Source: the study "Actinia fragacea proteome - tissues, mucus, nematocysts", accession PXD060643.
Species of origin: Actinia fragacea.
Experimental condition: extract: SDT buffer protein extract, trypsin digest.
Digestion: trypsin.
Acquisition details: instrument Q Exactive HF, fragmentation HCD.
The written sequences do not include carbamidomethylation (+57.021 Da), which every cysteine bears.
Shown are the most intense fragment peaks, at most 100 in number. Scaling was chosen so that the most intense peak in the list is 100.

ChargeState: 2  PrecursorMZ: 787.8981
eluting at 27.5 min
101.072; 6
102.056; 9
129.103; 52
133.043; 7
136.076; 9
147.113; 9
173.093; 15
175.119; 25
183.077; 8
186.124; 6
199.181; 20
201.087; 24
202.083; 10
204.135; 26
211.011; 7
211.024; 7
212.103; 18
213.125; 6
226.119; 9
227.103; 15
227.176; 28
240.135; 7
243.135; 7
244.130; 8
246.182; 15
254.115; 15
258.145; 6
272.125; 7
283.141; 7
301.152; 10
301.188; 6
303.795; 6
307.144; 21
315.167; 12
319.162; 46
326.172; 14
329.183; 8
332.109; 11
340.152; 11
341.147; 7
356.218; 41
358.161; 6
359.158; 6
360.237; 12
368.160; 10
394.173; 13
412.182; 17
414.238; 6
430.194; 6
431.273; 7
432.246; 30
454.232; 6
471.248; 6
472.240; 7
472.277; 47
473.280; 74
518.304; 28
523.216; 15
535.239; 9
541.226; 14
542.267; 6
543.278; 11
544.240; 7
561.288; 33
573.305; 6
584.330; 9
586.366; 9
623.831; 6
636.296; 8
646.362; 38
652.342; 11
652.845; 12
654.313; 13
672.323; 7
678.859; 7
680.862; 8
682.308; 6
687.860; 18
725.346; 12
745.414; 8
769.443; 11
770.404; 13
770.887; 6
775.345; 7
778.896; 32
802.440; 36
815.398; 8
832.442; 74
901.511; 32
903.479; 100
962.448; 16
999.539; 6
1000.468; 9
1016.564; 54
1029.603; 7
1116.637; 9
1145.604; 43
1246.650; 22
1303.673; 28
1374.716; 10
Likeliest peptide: EAAGTELAWQSAGKR (secure, 99%)
Theoretical neutral mass: 1573.7849 Da
Precursor error: -2.0 ppm
Backbone bonds with an ion: 12 of 14
Protein match: Gelsolin-like protein 1 (LOC116300248, A0A6P8IA26)
Residues: 32-46
Precursor neutral mass: 1573.782 Da
Order taken from the database: E1-A2, G13-K14
Fragment matches:
903.48	y8+
832.44	y7+
1016.56	y9+
1145.60	y10+
646.36	y6+
778.90	precursor-H2O++
1303.67	y12+
518.30	y5+
175.12	y1+
201.09	b2+
1246.65	y11+
687.86	y13++
412.18	b5-H2O+
254.12	b3-H2O+
173.09	a2+
541.23	b6-H2O+
654.31	b7-H2O+
360.24	y3+
652.85	y12++ isotope
725.35	b8-H2O+
652.34	y12++
301.15	int AAGT
1374.72	y13+
102.06	a1+
244.13	a3+
183.08	b2-H2O+
272.13	b3+
431.27	y4+
678.86	y13-H2O++
243.14	int EL
672.32	b7+
999.54	y9-NH3+
186.12	int GK
623.83	y11++
430.19	b5+
101.07	Imm-Q
359.16	int AGTE
573.31	y10++